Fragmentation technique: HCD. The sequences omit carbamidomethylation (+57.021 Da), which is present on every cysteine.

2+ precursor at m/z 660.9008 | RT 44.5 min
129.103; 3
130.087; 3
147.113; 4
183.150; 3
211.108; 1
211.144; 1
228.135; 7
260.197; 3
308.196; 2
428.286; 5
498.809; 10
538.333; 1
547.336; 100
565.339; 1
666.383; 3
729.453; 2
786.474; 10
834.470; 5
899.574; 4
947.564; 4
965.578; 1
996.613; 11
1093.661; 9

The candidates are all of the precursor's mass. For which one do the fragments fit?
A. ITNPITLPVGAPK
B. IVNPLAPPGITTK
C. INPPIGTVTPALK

C, that is, INPPIGTVTPALK. Looking at matched b and y ions, we get 1 for A, 1 for B and 10 for C.

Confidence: 0.99
Fragment annotation: {"y11(2+)": 547.336, "y10": 996.613, "y10(2+)": 498.809, "y8": 786.474, "y11": 1093.661, "b2": 228.135, "y4": 428.286, "y1": 147.113, "y1-18": 129.103, "int PI-28": 183.150, "y1-17": 130.087, "y2": 260.197, "y7": 729.453, "int PPI": 308.196, "b2-17": 211.108, "int PPIGTV": 565.339, "y11-18(2+)": 538.333, "int PI": 211.144}